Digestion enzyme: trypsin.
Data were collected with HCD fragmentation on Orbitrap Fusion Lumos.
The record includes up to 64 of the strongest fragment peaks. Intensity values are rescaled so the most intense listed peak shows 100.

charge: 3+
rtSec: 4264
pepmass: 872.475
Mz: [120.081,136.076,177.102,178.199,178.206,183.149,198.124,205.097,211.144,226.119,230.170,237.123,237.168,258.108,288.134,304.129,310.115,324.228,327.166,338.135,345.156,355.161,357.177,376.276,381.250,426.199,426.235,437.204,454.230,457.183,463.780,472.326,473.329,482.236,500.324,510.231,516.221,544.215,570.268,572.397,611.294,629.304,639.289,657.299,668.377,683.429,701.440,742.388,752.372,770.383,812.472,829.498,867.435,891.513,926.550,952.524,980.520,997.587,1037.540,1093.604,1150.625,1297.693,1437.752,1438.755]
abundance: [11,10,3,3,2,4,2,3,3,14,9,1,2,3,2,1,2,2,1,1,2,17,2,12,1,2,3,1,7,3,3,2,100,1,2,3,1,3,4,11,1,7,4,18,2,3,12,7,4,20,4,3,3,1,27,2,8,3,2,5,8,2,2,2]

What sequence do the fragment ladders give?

The precursor m/z of 872.475 at charge 3+ translates to a neutral mass of 2614.403 Da.

We read the y series from the C-terminus, starting from water plus a proton (19.018):
y1 376.276: +357.258 = K(+229.16)
y2 473.329: +97.053 = P
y3 572.397: +99.068 = V
y4 701.440: +129.043 = E
y5 829.498: +128.058 = Q
y6 926.550: +97.052 = P
y7 997.587: +71.037 = A
Going from the last y ion to the whole peptide (MH+): 1617.82 = unidentified residues

b series | from N-terminus | start H+ (1.007):
b? 510.231: +509.224 = unidentified residues
b? 657.299: +147.068 = F
b? 770.383: +113.084 = L/I
b? 867.435: +97.052 = P
b? 980.520: +113.085 = L/I
b? 1093.604: +113.084 = L/I
b? 1150.625: +57.021 = G
b? 1297.693: +147.068 = F

Between the cleavages of b 1297.693 and y 997.587, by the precursor mass: 321.14 = unidentified residues

Result: [509.224 Da]FLPLLGF[321.14 Da]APQEVPK(+229.16), incomplete where a mass is shown. Leu and Ile weigh the same, so both are written L.

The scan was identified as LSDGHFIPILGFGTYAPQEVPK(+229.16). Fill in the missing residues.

509.224 = LSDGH (calculated 509.223)
321.14 = GTY (calculated 321.132)
Total: 2614.400 Da calculated, 2614.403 Da from the precursor.

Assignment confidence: 0.99
Peak labels:
| m/z | ion |
|---|---|
| 376.276 | y1 +K(+229.16) |
| 473.329 | y2 +P |
| 237.168 | y2(2+) |
| 572.397 | y3 +V |
| 701.440 | y4 +E |
| 829.498 | y5 +Q |
| 926.550 | y6 +P |
| 463.780 | y6(2+) |
| 997.587 | y7 +A |
| 510.231 | b5 |
| 657.299 | b6 +F |
| 770.383 | b7 +I |
| 867.435 | b8 +P |
| 980.520 | b9 +I |
| 1093.604 | b10 +L |
| 1150.625 | b11 +G |
| 1297.693 | b12 +F |
| 683.429 | y4-H2O |
| 812.472 | y5-NH3 |
| 355.161 | b4-H2O |
| 639.289 | b6-H2O |
| 752.372 | b7-H2O |
| 1437.752 | b14-H2O |
| 482.236 | a5 |
| 629.304 | a6 |
| 742.388 | a7 |
| 952.524 | a9 |
| 177.102 | internal-GF-CO |
| 183.149 | internal-IP-CO |
| 198.124 | internal-PQ-CO |
| 205.097 | internal-GF |
| 211.144 | internal-IP |
| 226.119 | internal-PQ |
| 258.108 | internal-QE |
| 310.115 | internal-DGH |
| 324.228 | internal-IPI |
| 357.177 | internal-QEV |
| 381.250 | internal-PILG |
| 426.199 | internal-APQE |
| 454.230 | internal-PQEV |
| 457.183 | internal-DGHF |
| 120.081 | imm F |
| 136.076 | imm Y |
| 230.170 | cleaved tag |
| 1438.755 | b14-H2O 13C |